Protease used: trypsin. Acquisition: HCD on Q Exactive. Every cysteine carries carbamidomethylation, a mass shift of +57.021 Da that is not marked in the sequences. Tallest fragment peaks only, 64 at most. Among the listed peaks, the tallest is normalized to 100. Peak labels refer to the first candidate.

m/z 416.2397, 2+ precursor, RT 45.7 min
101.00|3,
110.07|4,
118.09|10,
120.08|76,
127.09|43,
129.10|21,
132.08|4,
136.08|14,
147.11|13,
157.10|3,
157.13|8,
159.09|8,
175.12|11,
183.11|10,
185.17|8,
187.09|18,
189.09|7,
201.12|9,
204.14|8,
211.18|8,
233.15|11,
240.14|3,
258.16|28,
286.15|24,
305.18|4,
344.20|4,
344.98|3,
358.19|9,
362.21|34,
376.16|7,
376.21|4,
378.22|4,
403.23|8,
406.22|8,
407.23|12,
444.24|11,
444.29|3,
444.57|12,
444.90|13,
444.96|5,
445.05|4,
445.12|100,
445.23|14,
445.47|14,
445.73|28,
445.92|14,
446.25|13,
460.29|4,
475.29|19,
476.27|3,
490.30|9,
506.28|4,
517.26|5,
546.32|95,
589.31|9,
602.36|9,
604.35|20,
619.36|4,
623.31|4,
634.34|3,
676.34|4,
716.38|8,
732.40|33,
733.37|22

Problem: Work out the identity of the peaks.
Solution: 147.11 [y(1)], 204.14 [y(2)], 305.18 [y(3)], 362.21 [y(4)], 475.29 [y(5)], 546.32 [y(6)], 732.40 [y(7)], 286.15 [b(2)], 129.10 [y(1)-H2O], 344.20 [y(4)-H2O], 358.19 [y(7)-NH3++], 258.16 [a(2)], 159.09 [imm W]

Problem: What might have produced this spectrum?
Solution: VWAIGTGK
Confidence: 99%

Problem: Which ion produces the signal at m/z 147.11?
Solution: At m/z 147.11 the ion is y(1), which denotes the last residue (K), charge 1+.

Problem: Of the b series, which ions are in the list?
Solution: b2.